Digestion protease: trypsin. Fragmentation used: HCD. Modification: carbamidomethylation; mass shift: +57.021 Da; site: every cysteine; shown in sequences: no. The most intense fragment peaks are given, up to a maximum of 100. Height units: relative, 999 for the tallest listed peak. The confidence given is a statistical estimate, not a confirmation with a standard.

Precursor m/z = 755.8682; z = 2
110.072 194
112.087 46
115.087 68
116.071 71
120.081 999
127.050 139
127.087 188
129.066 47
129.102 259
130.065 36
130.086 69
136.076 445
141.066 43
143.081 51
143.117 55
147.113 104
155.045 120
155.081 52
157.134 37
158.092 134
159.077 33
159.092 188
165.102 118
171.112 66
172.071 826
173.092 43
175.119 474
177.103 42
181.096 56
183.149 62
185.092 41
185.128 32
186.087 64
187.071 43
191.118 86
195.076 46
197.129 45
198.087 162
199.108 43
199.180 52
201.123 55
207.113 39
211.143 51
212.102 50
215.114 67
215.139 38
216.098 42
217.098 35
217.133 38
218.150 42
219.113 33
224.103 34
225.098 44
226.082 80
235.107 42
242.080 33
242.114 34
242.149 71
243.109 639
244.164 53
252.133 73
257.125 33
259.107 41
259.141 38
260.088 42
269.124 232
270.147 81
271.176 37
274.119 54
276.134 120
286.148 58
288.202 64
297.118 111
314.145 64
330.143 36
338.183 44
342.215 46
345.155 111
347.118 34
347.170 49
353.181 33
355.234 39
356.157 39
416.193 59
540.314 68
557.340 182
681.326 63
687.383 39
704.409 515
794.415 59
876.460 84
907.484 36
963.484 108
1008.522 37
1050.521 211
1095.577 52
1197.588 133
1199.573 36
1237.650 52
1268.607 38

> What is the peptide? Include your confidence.
GNAAFSSGDFPTAIR, probability 99%

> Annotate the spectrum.
immonium F at 120.081, b2 at 172.071, b3 at 243.109, y6 at 704.409, y1 at 175.119, y10 at 1050.521, y5 at 557.340, y1-17 at 158.092, y11 at 1197.588, b2-17 at 155.045, b4-17 at 297.118, y9 at 963.484, internal-AF-28 at 191.118, y8 at 876.460, internal-PTA at 270.147, b3-17 at 226.082, internal-PTA-18 at 252.133, y5-17 at 540.314, internal-AA-28 at 115.087, a3 at 215.114, internal-PT-28 at 171.112, y2 at 288.202, b4 at 314.145, internal-NA at 186.087, a4 at 286.148, internal-PT-18 at 181.096, internal-TA-18 at 155.081, internal-AA at 143.081, immonium R-17 at 112.087, y3-17 at 342.215, b3-18 at 225.098, internal-TA at 173.092, internal-PT at 199.108, internal-SGD at 260.088, internal-FS at 235.107, internal-FS-28 at 207.113, y6-17 at 687.383, internal-AI-28 at 157.134, y2-17 at 271.176, internal-FS-18 at 217.098, internal-SSGD at 347.118, internal-AF at 219.113, internal-NAA at 257.125, internal-AI at 185.128

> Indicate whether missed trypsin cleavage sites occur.
None were missed.

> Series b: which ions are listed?
b2, b3 and b4.